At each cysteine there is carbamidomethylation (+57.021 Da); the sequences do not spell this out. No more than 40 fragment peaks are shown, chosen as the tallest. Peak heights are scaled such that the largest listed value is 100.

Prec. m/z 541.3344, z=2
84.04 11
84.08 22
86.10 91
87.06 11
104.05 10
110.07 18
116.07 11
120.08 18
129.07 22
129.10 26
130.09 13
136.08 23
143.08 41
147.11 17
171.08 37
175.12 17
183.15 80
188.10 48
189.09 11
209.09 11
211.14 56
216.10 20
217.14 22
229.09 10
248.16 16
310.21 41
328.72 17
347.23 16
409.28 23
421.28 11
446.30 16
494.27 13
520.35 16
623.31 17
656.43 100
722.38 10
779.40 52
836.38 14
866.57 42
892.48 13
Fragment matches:
y1	147.11
y2	248.16
y3	347.23
y4	446.30
y6	656.43
y6^2	328.72
y8	866.57
b2	216.10
y1-H2O	129.10
y1-NH3	130.09
a1	87.06
a2	188.10
PIV internal	310.21
PIVV internal	409.28
PLPI internal	421.28
PLPIV internal	520.35
immonium K-NH3	84.08
immonium L/I	86.10
Possible sequences: {"NTPLPIVVTK": 0.99}
Bonds covered: 6 of 9 | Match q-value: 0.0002 | Protein: Beta-chimaerin (MEDL_15846, A0A8S3R277) | Species: Mytilus edulis | Order not fixed by the main ion series: N1-T2, P3-L4, P5-I6

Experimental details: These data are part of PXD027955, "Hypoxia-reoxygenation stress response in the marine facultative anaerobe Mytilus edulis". The sample was prepared from Mytilus edulis. Conditions of this sample: material: digestive gland mitochondria; extract: phosphoprotein enrichment; treatment: normoxic control. Proteolysis: trypsin. The mass spectrometer used for acquisition was Q Exactive.